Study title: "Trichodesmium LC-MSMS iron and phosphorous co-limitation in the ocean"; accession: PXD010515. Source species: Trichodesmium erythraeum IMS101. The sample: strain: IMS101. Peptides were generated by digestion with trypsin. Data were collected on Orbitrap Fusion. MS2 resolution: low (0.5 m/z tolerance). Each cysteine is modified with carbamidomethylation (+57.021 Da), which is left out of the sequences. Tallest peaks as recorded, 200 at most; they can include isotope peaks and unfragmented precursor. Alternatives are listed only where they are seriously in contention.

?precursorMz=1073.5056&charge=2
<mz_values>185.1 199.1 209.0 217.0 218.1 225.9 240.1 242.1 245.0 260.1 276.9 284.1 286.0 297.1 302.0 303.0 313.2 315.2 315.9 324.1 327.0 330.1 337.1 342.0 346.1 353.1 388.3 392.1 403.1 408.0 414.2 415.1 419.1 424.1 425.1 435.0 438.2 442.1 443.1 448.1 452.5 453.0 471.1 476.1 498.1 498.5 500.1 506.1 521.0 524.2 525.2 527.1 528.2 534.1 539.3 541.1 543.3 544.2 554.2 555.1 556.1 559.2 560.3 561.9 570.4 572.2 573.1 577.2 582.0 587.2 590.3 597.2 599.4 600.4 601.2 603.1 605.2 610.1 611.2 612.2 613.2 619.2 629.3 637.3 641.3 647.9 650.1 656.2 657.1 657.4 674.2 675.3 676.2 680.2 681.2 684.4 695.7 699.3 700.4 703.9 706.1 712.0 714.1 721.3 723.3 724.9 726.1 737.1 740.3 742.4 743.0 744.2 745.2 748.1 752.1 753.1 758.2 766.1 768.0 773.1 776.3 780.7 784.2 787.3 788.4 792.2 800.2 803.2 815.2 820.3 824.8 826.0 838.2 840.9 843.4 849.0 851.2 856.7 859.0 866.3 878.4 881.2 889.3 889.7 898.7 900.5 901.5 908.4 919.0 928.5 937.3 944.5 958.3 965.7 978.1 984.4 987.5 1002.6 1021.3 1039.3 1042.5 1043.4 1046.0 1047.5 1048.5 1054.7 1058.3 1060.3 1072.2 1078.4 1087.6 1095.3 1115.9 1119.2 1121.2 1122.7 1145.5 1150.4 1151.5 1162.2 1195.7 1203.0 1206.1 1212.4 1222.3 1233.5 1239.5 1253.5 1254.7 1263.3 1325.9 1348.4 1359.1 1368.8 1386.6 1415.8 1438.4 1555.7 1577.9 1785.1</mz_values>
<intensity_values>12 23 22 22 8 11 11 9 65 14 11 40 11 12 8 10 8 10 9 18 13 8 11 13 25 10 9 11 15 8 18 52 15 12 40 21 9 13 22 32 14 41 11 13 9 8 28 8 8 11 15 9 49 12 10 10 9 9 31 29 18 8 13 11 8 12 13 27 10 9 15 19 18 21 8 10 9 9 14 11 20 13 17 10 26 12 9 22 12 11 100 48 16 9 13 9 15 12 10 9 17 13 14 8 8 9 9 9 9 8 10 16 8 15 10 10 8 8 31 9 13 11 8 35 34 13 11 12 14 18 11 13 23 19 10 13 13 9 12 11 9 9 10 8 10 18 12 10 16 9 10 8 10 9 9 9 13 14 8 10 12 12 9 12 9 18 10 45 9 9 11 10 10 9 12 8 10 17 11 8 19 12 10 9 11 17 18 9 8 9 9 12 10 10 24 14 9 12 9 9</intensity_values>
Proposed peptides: {"EPDEFGGTYYSILPEGMIK": "secure"}
Formula: C98H144N20O32S
Precursor error: -0.5 ppm
Explained intensity: 17%
Bonds covered: 9 of 18
Organism: Trichodesmium erythraeum
Order not shown by the fragments: E1-D3, F5-Y10, G16-M17, I18-K19
Ion assignments:
ion	m/z
y2 +IK	260.1
y4 +GM	448.1
y5 +E	577.2
y6 +P	674.2
y7 +L	787.3
y8 +I	900.5
y9 +S	987.5
b3 +EPD	342.0
b4 +E	471.1
y2-H2O	242.1
y5-H2O	559.2
y6-H2O	656.2
b2-H2O	209.0
b3-H2O	324.1
b4-H2O	453.0
b8-H2O	815.2
a2	199.1
a4	443.1
y6 M+1	675.3
y8 M+1	901.5